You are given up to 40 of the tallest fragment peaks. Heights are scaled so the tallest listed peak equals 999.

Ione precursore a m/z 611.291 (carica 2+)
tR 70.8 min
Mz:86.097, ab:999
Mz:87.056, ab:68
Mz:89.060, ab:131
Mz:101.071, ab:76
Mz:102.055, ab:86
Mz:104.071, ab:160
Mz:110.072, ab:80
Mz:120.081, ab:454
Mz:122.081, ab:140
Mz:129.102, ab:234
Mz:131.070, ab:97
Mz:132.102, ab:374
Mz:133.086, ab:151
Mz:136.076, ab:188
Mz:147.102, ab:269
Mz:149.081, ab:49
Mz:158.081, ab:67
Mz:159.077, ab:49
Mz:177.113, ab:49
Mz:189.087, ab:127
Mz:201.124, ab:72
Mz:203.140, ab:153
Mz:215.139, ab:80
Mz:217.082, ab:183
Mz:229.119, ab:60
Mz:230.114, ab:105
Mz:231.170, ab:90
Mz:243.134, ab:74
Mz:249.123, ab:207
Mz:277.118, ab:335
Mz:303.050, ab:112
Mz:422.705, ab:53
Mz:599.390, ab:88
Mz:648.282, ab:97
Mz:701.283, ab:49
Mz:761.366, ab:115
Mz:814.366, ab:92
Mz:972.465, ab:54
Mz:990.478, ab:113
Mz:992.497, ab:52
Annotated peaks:
y1 +L: 132.10
y2 +A: 203.14
b2 +FE: 277.12
y8-H2O: 814.37
a2: 249.12
internal TG: 159.08
internal EI-CO: 215.14
internal QT: 230.11
internal EI: 243.13
immonium L/I: 86.10
immonium N: 87.06
immonium Q: 101.07
immonium E: 102.06
immonium F: 120.08
Call: FEINDQTGNAL - 0.90
Elemental formula: C52H80N14O20 | Monoisotopic mass: 1220.5673 Da | Bond coverage: 3 of 10 | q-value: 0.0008 | Protein: RNA helicase aquarius (AQR, O60306) | Position in protein: 311-321 | Measured neutral mass: 1220.567 Da | Order not fixed by the main ion series: F1-E2, I3-N9

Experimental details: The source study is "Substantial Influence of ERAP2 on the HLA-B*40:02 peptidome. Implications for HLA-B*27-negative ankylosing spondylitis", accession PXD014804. This one is from Homo sapiens. The sample: strain: HMy2.C1R transfected with HLA-B*40:02; material: B lymphoblastoid cells; extract: HLA class I-bound peptides (W6/32 immunoaffinity, acid elution). Was there a digestion step? No, the peptides were measured without protease treatment. Fragmentation was carried out by HCD, with Q Exactive as the instrument.